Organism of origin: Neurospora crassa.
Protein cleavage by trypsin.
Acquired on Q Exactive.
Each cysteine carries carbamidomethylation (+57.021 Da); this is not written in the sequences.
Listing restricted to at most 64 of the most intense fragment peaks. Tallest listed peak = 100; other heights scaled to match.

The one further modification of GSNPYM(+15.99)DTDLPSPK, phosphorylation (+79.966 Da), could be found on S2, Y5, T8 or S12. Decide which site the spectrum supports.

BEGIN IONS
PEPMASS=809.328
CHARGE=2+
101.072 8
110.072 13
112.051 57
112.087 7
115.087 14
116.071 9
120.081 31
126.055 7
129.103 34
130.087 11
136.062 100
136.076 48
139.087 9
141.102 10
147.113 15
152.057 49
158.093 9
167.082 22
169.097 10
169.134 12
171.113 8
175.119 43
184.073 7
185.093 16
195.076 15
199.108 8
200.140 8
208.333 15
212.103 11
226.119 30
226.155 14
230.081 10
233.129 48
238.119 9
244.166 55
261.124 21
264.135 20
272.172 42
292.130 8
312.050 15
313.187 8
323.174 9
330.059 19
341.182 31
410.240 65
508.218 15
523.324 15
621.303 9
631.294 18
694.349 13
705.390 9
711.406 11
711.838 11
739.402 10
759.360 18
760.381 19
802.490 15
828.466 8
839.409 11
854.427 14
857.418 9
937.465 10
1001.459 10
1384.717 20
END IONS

y4 at 508.218 and y5 at 621.303: consistent with S12, not with T8. What is seen for y4 at 508.218 and y5 at 621.303 fits S12 and does not fit Y5. S12 accounts for y4 at 508.218 and y5 at 621.303, which S2 cannot do. The modification is placed on S12, which gives GSNPYM(+15.99)DTDLPS(+79.97)PK.

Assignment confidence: very high, 99%
Matched peaks: 129.103 [y1-H2O], 130.087 [y1-NH3], 136.076 [immonium Y], 147.113 [y1], 226.155 [y2-H2O], 244.166 [y2], 313.187 [y3-H3PO4], 410.240 [y4-H3PO4], 508.218 [y4], 523.324 [y5-H3PO4], 621.303 [y5], 631.294 [y11-H3PO4++], 739.402 [y7-H3PO4], 854.427 [y8-H3PO4], 1001.459 [y9-H3PO4]